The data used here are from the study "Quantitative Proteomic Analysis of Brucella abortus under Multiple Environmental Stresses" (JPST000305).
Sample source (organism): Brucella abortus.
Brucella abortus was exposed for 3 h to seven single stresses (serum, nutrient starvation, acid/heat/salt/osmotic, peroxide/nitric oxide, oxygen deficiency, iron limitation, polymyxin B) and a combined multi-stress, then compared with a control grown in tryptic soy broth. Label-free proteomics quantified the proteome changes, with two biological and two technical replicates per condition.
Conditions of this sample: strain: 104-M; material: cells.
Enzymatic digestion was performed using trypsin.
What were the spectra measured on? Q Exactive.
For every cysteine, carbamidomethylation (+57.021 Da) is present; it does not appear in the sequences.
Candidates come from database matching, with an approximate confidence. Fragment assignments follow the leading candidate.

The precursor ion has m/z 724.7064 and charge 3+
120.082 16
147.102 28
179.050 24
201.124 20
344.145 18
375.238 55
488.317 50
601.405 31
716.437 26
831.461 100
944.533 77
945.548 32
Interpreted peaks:
y3 +VTR: 375.238
y4 +I: 488.317
y5 +L: 601.405
y6 +D: 716.437
y7 +D: 831.461
y8 +L: 944.533
int VT: 201.124
int LDD: 344.145
imm. F: 120.082
Proposed sequence: YTFFLNDNGGVLDDLIVTR (0.90)
Modifications: none
Chemical formula: C99H150N24O31
Theoretical neutral mass: 2171.0899 Da
Error: +3.4 ppm
Share of listed intensity explained: 82%
Bond coverage: 6 of 18
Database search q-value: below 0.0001
Order not fixed by the main ion series: Y1-V11, V17-R19